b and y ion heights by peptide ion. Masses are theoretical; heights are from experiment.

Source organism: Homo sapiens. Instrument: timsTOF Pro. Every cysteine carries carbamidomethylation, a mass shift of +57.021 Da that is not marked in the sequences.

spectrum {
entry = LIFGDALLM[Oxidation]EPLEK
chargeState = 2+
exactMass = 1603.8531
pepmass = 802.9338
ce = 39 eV
227.1754;14 b2
276.1554;18 y2
374.2438;16 b3
431.2653;40 b4
486.2922;100 y4
546.2922;45 b5
615.3348;42 y5
617.3293;23 b6
730.4134;27 b7
762.3702;64 y6
843.4975;28 b8
875.4543;42 y7
988.5383;22 y8
990.5329;5 b9
1059.5754;22 y9
1119.5754;13 b10
1174.6024;5 y10
1231.6239;10 y11
1378.6923;37 y12
}

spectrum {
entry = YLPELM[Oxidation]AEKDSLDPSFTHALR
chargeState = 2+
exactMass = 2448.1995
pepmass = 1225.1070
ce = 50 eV
359.2401;36 y3
496.2990;21 y4
503.2500;29 b4
597.3467;19 y5
763.3695;30 b6
928.4999;100 y8
963.4492;50 b8
1043.5269;8 y9
1521.7141;15 b13
}

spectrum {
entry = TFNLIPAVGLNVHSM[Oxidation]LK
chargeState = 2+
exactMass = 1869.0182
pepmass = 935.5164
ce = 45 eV
249.1234;21 b2
363.1663;97 b3
407.2323;25 y3
476.2504;100 b4
494.2643;17 y4
589.3344;41 b5
631.3232;14 y5
686.3872;13 b6
730.3916;3 y6
757.4243;13 b7
844.4346;8 y7
856.4927;7 b8
957.5186;14 y8
1014.5401;18 y9
1026.5983;18 b10
1184.6456;3 y11
1281.6984;23 y12
1394.7825;3 y13
}

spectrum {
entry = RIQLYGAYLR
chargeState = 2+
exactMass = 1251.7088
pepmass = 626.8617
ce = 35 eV
270.1924;55 b2
288.2030;26 y2
398.2510;24 b3
451.2664;53 y3
511.3351;100 b4
522.3035;92 y4
579.3250;43 y5
674.3984;30 b5
731.4199;48 b6
742.3882;47 y6
802.4570;74 b7
855.4723;50 y7
965.5203;60 b8
983.5309;88 y8
1078.6044;22 b9
1096.6150;39 y9
}

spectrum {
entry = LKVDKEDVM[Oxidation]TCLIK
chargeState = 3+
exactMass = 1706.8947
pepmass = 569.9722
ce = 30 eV
242.1863;30 b2
260.1969;49 y2
341.2547;21 b3
373.2809;20 y3
414.7267;90 b7^2+
440.7352;31 y7^2+
464.2609;21 b8^2+
533.3116;26 y4
537.7786;52 b9^2+
584.3766;5 b5
588.3025;31 b10^2+
626.8174;28 y10^2+
634.3593;28 y5
668.3178;10 b11^2+
684.3309;44 y11^2+
713.4192;18 b6
724.8598;5 b12^2+
733.8651;44 y12^2+
781.3947;66 y6
781.4019;21 b13^2+
797.9126;100 y13^2+
828.4462;25 b7
880.4631;33 y7
927.5146;5 b8
995.4900;35 y8
1074.5499;5 b9
1124.5326;5 y9
1448.7124;5 b12
}

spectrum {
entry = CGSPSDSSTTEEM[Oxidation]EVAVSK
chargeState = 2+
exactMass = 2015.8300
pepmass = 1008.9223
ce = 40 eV
234.1448;62 y2
503.3188;100 y5
632.3614;42 y6
879.3149;56 b9
1138.5297;27 y10
}

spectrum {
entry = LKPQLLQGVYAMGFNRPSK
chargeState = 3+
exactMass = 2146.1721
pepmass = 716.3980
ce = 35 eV
242.1863;39 b2
403.2194;39 y7^2+
468.7396;76 y8^2+
504.2582;29 y9^2+
580.3817;66 b5
585.7899;65 y10^2+
601.3416;100 y5
663.8348;50 y12^2+
727.8641;70 y13^2+
748.4100;48 y6
784.4061;32 y14^2+
805.4315;79 y7
821.5244;92 b7
840.9481;64 y15^2+
878.5458;34 b8
904.9774;63 y16^2+
936.4720;41 y8
953.5038;73 y17^2+
977.6143;60 b9
1007.5091;28 y9
1140.6776;24 b10
1170.5724;28 y10
1326.6624;25 y12
1567.8049;26 y14
}

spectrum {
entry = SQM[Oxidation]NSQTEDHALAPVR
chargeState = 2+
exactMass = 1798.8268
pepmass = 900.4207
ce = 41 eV
216.0979;100 b2
371.2401;76 y3
442.2773;28 y4
477.1762;15 b4
555.3613;63 y5
564.2083;40 b5
626.3984;12 y6
763.4573;78 y7
878.4843;28 y8
1007.5269;53 y9
1108.5746;67 y10
}

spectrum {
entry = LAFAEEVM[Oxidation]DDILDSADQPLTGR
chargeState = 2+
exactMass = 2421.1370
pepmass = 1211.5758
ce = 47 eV
532.2766;31 b5
543.3250;50 y5
661.3192;100 b6
671.3835;35 y6
786.4105;18 y7
1059.5065;77 y10
}

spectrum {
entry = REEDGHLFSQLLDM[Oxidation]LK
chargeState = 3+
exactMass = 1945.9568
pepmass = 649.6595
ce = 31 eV
286.1510;43 b2
318.1753;65 y5^2+
362.6541;71 b6^2+
407.2323;26 y3
415.1936;19 b3
419.1961;100 b7^2+
492.7303;71 b8^2+
522.2592;69 y4
530.2205;62 b4
536.2463;50 b9^2+
587.2420;72 b5
600.2756;71 b10^2+
635.3433;23 y5
656.8177;55 b11^2+
680.8683;76 y11^2+
709.3790;32 y12^2+
713.3597;66 b12^2+
724.3009;97 b6
748.4274;20 y6
770.8732;42 b13^2+
837.3849;72 b7
876.4859;9 y7
963.5179;17 y8
984.4534;7 b8
1071.4854;33 b9
1110.5863;40 y9
1223.6704;14 y10
}

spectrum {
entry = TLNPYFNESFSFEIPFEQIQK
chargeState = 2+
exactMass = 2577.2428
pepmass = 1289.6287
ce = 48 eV
329.1819;61 b3
388.2554;34 y3
516.3140;100 y4
589.2980;30 b5
736.3665;66 b6
792.4250;59 y6
850.4094;55 b7
889.4778;97 y7
979.4520;70 b8
1002.5619;53 y8
1066.4840;51 b9
1131.6045;57 y9
1213.5524;38 b10
1278.6729;49 y10
1576.6954;27 b13
}

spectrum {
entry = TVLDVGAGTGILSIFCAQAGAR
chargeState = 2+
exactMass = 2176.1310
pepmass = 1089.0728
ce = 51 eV
303.1775;100 y3
314.2074;59 b3
374.2146;38 y4
429.2344;74 b4
502.2732;48 y5
528.3028;67 b5
573.3104;58 y6
585.3243;80 b6
656.3614;73 b7
713.3828;43 b8
733.3410;63 y7
814.4305;83 b9
871.4520;97 b10
880.4094;26 y8
984.5360;40 b11
993.4935;40 y9
1080.5255;40 y10
1097.6201;53 b12
1184.6521;26 b13
1193.6095;55 y11
1297.7362;22 b14
1306.6936;23 y12
1363.7151;66 y13
1649.8428;52 y17
}

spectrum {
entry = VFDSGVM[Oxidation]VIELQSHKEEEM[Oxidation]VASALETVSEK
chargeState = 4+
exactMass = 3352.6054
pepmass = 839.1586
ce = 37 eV
247.1441;60 b2
276.1554;21 y2
362.1711;66 b3
363.1874;66 y3
449.2031;99 b4
462.2558;40 y4
482.2533;72 y9^2+
506.2245;49 b5
563.3035;19 y5
567.3061;36 y11^2+
605.2930;9 b6
692.3461;72 y6
752.3284;48 b7
805.4302;51 y7
851.3968;61 b8
876.4673;47 y8
898.4351;28 y16^2+
963.4993;100 y9
964.4808;30 b9
966.9646;70 y17^2+
972.9722;51 b17^2+
1010.4806;48 y18^2+
1034.5364;55 y10
1037.4935;87 b18^2+
1093.5234;9 b10
1131.0519;49 y20^2+
1133.6049;46 y11
1160.5454;35 b20^2+
1196.0640;49 b21^2+
1252.1152;52 y22^2+
1275.0985;44 b23^2+
}